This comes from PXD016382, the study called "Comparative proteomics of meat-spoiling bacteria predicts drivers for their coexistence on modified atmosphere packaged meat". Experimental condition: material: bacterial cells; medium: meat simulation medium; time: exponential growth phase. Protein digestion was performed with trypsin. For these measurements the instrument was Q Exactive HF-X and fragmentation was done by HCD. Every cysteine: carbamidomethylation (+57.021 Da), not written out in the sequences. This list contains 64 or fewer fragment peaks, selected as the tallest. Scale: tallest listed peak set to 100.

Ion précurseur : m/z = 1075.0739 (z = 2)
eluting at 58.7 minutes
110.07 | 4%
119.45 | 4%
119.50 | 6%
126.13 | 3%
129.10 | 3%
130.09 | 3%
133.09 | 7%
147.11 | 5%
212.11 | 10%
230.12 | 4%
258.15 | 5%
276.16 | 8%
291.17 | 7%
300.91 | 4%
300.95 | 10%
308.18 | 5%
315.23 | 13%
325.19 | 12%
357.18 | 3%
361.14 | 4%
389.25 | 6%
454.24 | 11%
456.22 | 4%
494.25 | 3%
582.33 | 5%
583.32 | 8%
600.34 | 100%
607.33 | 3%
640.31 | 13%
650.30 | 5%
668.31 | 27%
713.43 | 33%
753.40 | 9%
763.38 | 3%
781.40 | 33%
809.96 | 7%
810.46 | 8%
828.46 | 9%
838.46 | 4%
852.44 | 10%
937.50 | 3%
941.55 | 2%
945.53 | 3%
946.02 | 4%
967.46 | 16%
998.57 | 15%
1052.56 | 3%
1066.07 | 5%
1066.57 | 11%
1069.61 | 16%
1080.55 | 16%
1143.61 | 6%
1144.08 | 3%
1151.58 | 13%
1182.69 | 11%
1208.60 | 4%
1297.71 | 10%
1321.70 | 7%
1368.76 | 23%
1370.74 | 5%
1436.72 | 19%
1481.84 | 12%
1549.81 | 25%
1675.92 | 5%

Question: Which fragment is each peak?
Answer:
147.11  y1 +K
276.16  y2 +E
389.25  y3 +L
600.34  y5 +PN
713.43  y6 +I
828.46  y7 +D
941.55  y8 +L
998.57  y9 +G
1069.61  y10 +A
1182.69  y11 +I
1297.71  y12 +D
1368.76  y13 +A
1481.84  y14 +I
809.96  y15++ +H
1675.92  y16 +G
838.46  y16++
945.53  y18++ +TL
361.14  b4
668.31  b7 +LGH
781.40  b8 +I
852.44  b9 +A
967.46  b10 +D
1080.55  b11 +I
1151.58  b12 +A
1208.60  b13 +G
1321.70  b14 +L
1436.72  b15 +D
1549.81  b16 +I
937.50  b19++ +PNL
129.10  y1-H2O
130.09  y1-NH3
258.15  y2-H2O
582.33  y5-H2O
583.32  y5-NH3
456.22  b5-H2O
650.30  b7-H2O
763.38  b8-H2O
640.31  a7
753.40  a8
1052.56  a11
1066.07  prec-H2O++
1066.57  prec-NH3++
212.11  internal PN
308.18  internal LGH
325.19  internal IPN
357.18  internal NLE
454.24  internal PNLE
110.07  Imm-H
810.46  y15++ M+1

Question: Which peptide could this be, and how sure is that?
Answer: GSDTLGHIADIAGLDIPNLEK
Confidence: very strong, 99%

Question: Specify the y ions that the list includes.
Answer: y1, y2, y3, y5, y6, y7, y8, y9, y10, y11, y12, y13, y14, y15, y16 and y18.